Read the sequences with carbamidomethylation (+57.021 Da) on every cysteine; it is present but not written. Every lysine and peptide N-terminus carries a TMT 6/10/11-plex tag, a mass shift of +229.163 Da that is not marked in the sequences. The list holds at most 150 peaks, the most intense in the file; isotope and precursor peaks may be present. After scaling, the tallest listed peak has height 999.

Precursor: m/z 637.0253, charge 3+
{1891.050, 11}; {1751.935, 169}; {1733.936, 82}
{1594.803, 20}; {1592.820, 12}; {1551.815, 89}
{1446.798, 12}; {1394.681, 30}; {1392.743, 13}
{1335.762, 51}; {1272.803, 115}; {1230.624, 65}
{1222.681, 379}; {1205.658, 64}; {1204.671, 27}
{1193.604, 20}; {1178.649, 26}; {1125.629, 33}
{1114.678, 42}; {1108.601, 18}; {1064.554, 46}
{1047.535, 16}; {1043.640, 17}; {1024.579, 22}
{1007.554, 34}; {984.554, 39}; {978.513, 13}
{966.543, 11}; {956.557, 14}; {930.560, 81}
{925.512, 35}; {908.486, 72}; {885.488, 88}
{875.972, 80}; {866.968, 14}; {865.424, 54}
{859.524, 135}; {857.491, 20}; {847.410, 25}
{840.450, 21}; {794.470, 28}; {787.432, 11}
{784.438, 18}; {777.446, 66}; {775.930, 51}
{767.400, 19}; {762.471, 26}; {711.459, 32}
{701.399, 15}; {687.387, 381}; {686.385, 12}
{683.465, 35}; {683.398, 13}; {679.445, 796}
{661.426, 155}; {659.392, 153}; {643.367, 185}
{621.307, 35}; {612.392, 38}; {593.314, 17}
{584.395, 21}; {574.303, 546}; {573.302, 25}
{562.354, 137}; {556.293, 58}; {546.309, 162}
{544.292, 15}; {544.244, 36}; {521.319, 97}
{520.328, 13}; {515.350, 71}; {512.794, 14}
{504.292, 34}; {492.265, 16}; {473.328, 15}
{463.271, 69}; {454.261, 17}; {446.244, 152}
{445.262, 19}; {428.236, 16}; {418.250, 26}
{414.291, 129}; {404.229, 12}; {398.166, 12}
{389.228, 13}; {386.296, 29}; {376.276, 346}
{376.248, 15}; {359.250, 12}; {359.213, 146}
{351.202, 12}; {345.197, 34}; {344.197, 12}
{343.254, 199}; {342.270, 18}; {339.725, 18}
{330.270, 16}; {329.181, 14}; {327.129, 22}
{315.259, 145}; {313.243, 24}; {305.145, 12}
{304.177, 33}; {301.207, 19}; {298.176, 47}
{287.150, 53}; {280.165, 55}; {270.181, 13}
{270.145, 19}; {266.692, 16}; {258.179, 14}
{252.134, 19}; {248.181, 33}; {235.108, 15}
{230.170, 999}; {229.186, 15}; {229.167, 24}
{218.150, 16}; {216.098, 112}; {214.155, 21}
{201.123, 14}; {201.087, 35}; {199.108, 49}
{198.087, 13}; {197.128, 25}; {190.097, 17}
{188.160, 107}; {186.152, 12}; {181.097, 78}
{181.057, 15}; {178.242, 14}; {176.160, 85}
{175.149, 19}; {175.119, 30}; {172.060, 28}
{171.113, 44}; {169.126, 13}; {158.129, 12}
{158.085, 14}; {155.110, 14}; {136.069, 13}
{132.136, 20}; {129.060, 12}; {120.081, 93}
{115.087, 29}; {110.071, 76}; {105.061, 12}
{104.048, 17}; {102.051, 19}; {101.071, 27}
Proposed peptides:
#1 ESQLPTVMDFRK [very high]
PTMs: only the fixed ones | Elemental formula: C79[13C]8H143N19[15N]2O24S | Calculated mass: 1908.0545 Da | Backbone bonds with an ion: 11 of 11 | Protein match: Apolipoprotein B-100 (APOB, P04114) | Observed mass: 1908.054 Da | Order taken from the database: none
Marked peaks:
* 101.071 = Imm-Q
* 120.081 = Imm-F
* 171.113 = internal-PT-28
* 181.097 = internal-PT-18
* 198.087 = internal-SQ-18
* 199.108 = internal-PT
* 201.123 = internal-TV
* 216.098 = internal-SQ
* 230.170 = whole tag
* 258.179 = y2-17^2
* 266.692 = y2^2
* 280.165 = internal-PTV-18
* 298.176 = internal-PTV
* 304.177 = internal-FR
* 329.181 = internal-SQL
* 359.213 = b1
* 359.250 = y1-17
* 376.276 = y1
* 389.228 = y4-17^2
* 418.250 = a2
* 428.236 = b2-18
* 446.244 = b2
* 512.794 = y6^2
* 515.350 = y2-17
* 544.244 = internal-PTVMD
* 546.309 = a3
* 556.293 = b3-18
* 574.303 = b3
* 659.392 = a4
* 679.445 = y3
* 687.387 = b4
* 767.400 = b11^2
* 775.930 = y11^2
* 777.446 = y4-17
* 784.438 = b5
* 794.470 = y4
* 857.491 = a6
* 885.488 = b6
* 908.486 = y5-17
* 925.512 = y5
* 956.557 = a7
* 966.543 = b7-18
* 984.554 = b7
* 1007.554 = y6-17
* 1024.579 = y6
* 1108.601 = y7-17
* 1125.629 = y7
* 1204.671 = y8-18
* 1205.658 = y8-17
* 1222.681 = y8
* 1230.624 = b9
* 1335.762 = y9
* 1446.798 = y10-17

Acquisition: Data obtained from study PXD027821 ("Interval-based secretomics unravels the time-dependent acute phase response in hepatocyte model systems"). Derived from Homo sapiens. Conditions of this sample: material: secretome (cell culture supernatant). The peptides come from proteins digested with trypsin. The data come from Q Exactive.